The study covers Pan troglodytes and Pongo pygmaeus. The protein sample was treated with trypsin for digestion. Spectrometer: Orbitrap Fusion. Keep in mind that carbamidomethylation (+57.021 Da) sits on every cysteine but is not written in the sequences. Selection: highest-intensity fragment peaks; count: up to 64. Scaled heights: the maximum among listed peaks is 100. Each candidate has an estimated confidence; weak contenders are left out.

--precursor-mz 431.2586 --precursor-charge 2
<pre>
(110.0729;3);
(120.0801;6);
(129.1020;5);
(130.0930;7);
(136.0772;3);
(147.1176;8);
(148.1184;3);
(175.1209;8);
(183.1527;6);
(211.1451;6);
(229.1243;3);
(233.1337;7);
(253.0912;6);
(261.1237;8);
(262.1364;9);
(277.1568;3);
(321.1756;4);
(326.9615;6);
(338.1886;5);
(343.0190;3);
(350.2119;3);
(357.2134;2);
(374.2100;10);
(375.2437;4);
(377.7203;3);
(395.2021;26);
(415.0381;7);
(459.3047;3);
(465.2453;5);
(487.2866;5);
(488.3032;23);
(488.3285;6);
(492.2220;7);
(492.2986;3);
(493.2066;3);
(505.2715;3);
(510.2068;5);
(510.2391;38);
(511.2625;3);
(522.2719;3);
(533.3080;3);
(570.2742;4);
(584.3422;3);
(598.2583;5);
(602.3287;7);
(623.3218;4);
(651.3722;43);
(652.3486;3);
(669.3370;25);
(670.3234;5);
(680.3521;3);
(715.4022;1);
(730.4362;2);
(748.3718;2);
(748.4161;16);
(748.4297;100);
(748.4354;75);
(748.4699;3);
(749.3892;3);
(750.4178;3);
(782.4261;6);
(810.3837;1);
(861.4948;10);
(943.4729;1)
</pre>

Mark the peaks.
129.1020 is y1-H2O; 136.0772 is Imm-Y; 183.1527 is a2; 211.1451 is b2; 262.1364 is y2; 357.2134 is y3-H2O; 374.2100 is b3; 487.2866 is b4; 488.3032 is y4; 651.3722 is y5; 715.4022 is b6; 748.4297 is y6

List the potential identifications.
LPYLLDK
Certainty: 98%
Other candidates: none